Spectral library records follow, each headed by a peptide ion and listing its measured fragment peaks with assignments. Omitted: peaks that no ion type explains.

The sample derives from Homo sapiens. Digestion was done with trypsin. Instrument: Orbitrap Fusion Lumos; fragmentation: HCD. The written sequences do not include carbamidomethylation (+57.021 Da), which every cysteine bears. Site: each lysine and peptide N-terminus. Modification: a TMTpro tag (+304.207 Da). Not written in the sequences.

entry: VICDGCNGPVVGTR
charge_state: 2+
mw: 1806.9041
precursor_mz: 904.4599
masses: [175.118, 305.214, 316.161, 333.188, 376.287, 404.282, 415.230, 432.256, 517.367, 611.351, 628.377, 677.397, 685.398, 782.416, 792.424, 799.442, 849.446, 895.455, 895.948, 959.472, 1009.478, 1016.493, 1114.493, 1123.518, 1131.520, 1180.541, 1274.523, 1291.551, 1348.666, 1359.639, 1376.662, 1387.609, 1404.636, 1475.732]
heights: [9, 11, 3, 12, 18, 48, 2, 6, 19, 3, 7, 5, 11, 5, 26, 5, 3, 6, 13, 3, 7, 100, 3, 7, 12, 12, 3, 32, 3, 2, 8, 3, 50, 4]
ion: ["y1", "cleaved tag", "y3-NH3", "y3", "a1", "b1", "y4-NH3", "y4", "b2", "y6-NH3", "y6", "b3", "y7", "y8-NH3", "b4", "y8", "b5", "precursor-H2O^2", "precursor-NH3^2", "y9", "b6", "y10", "y11-NH3", "b7", "y11", "b8", "y12-NH3", "y12", "a10", "b10-NH3", "b10", "y13-NH3", "y13", "b11"]
P(correct): 0.99

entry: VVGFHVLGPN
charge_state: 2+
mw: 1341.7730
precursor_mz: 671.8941
masses: [110.071, 120.081, 155.082, 209.140, 213.087, 230.114, 237.135, 270.108, 287.135, 305.214, 376.289, 383.193, 400.219, 404.283, 422.754, 441.224, 472.288, 499.288, 503.352, 528.831, 557.341, 560.373, 636.347, 679.447, 707.442, 816.506, 844.500, 915.574, 943.569, 1056.652, 1113.674]
heights: [38, 3, 3, 2, 3, 30, 2, 3, 17, 1, 2, 1, 4, 9, 100, 2, 21, 1, 6, 5, 4, 13, 2, 10, 78, 9, 26, 4, 8, 4, 2]
ion: ["imm. H", "imm. F", "internal GP", "internal HV-CO", "y2-NH3", "y2", "internal HV", "y3-NH3", "y3", "cleaved tag", "a1", "y4-NH3", "y4", "b1", "b5^2", "internal VGFH", "b6^2", "y5", "b2", "b7^2", "b8^2", "b3", "y6", "a4", "b4", "a5", "b5", "a6", "b6", "b7", "b8"]
P(correct): 0.99

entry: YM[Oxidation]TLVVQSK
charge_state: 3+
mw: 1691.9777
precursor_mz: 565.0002
masses: [226.163, 228.134, 269.680, 305.214, 324.704, 333.709, 440.284, 451.320, 468.278, 520.342, 538.352, 615.313, 648.401, 649.385, 652.363, 666.411, 688.366, 698.351, 716.361, 765.479, 801.450, 811.435, 829.445, 847.521, 864.515, 864.552, 900.518, 928.514, 963.584, 1027.582]
heights: [4, 11, 6, 8, 19, 3, 3, 50, 20, 4, 94, 26, 9, 26, 9, 51, 5, 32, 100, 32, 9, 6, 67, 3, 9, 4, 4, 44, 4, 7]
ion: ["y1^2", "internal VQ", "y2^2", "cleaved tag", "y3-H2O^2", "y3^2", "a1", "y1", "b1", "y2-H2O", "y2", "b2", "y3-H2O", "y3-NH3", "b3-CH4SO", "y3", "a3", "b3-H2O", "b3", "y4", "a4", "b4-H2O", "b4", "y5-NH3", "b5-CH4SO", "y5", "a5", "b5", "b6-CH4SO", "b6"]
P(correct): 0.99